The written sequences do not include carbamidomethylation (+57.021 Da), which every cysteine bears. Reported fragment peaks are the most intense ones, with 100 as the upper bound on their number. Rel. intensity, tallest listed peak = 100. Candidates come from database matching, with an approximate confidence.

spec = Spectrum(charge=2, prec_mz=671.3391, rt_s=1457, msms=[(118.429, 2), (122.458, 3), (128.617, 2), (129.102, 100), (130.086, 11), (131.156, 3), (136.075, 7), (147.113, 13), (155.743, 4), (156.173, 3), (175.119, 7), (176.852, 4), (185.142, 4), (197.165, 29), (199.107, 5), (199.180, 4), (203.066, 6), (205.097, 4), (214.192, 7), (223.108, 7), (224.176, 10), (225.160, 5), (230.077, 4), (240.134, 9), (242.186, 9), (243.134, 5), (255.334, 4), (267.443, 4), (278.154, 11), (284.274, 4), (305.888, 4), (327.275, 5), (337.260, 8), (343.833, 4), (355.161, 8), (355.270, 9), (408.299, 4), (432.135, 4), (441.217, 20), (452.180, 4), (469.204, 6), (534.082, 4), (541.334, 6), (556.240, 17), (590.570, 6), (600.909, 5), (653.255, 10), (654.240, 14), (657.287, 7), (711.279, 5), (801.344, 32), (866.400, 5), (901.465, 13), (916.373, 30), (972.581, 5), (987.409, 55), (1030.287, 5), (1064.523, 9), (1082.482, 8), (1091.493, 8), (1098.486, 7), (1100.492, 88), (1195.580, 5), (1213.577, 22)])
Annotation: 147.113: y1 | 278.154: y2 | 441.217: y3 | 556.240: y4 | 657.287: y5 | 801.344: y7 | 916.373: y8 | 987.409: y9 | 1100.492: y10 | 1213.577: y11 | 242.186: b2 | 355.270: b3 | 541.334: b5 | 901.465: b9 | 1064.523: b10 | 129.102: y1-H2O | 130.086: y1-NH3 | 1082.482: y10-H2O | 224.176: b2-H2O | 225.160: b2-NH3 | 337.260: b3-H2O | 408.299: b4-H2O | 214.192: a2 | 327.275: a3 | 136.075: imm Y
Match: KIIADGSTDYMK
Assignment confidence: very high
Formula: C58H96N14O20S | Calculated mass: 1340.6646 Da | Bond coverage: 10 of 11 | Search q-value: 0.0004 | From protein: Uncharacterized protein (Fjoh_2068, A5FI74) | Position in protein: 235-246 | Residues the ladder does not order: G6-S7

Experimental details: Source organism: Flavobacterium johnsoniae UW101. The enzyme used for digestion was trypsin. Note that the instrument was Orbitrap Fusion Lumos.